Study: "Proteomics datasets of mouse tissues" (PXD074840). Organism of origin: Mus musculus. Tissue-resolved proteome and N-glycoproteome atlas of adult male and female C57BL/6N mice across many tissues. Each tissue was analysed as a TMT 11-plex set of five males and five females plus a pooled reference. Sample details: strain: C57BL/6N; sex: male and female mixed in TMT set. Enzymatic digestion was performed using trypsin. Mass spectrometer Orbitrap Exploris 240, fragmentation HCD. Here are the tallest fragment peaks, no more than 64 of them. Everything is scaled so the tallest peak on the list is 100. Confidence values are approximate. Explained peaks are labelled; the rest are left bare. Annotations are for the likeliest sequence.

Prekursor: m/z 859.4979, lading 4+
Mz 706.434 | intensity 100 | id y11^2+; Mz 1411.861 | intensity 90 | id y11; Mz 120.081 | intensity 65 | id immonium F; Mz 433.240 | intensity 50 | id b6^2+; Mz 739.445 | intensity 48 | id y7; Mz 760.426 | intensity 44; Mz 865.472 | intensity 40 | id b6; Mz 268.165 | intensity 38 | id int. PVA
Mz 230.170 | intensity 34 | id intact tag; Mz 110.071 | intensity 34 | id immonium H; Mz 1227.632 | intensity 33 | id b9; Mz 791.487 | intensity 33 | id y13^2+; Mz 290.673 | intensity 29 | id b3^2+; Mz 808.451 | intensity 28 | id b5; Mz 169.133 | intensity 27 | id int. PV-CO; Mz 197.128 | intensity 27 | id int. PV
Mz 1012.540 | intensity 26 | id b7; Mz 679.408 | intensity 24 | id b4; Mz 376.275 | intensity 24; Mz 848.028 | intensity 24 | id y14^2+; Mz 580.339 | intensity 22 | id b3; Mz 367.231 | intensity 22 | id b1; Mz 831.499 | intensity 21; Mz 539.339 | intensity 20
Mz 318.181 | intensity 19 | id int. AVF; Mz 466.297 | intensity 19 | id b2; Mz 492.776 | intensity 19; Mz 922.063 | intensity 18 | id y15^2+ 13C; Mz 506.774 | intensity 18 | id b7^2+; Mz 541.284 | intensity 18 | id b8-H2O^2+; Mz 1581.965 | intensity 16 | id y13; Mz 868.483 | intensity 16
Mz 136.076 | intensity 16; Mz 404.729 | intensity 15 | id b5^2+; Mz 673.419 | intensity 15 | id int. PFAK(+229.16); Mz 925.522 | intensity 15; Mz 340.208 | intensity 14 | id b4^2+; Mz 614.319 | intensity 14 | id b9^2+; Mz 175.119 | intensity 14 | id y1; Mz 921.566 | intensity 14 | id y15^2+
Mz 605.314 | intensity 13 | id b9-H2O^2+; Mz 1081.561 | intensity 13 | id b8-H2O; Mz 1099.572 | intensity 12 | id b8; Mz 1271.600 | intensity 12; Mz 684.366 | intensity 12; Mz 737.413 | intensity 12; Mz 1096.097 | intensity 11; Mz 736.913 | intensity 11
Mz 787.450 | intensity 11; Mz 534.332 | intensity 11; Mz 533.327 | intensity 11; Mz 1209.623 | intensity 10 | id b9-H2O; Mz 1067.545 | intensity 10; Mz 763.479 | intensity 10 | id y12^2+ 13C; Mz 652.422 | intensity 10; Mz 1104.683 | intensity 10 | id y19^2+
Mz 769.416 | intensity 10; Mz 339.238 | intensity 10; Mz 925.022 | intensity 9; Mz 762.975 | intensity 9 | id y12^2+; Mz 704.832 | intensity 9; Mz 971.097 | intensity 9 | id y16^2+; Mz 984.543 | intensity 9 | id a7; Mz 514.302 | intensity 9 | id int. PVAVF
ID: (+229.16)-HVNVEGFSQPVAVFLGIPFAK(+229.16)PPLGSLR (prob. 99%)
Mods: a TMT 6/10/11-plex tag on the N-terminus and a TMT 6/10/11-plex tag on K21
Theoretical neutral mass: 3433.9644 Da
Backbone bonds with an ion: 17 of 27
Precursor neutral mass: 3433.962 Da
Order not shown by the fragments: P10-A12, P18-K21, P22-L27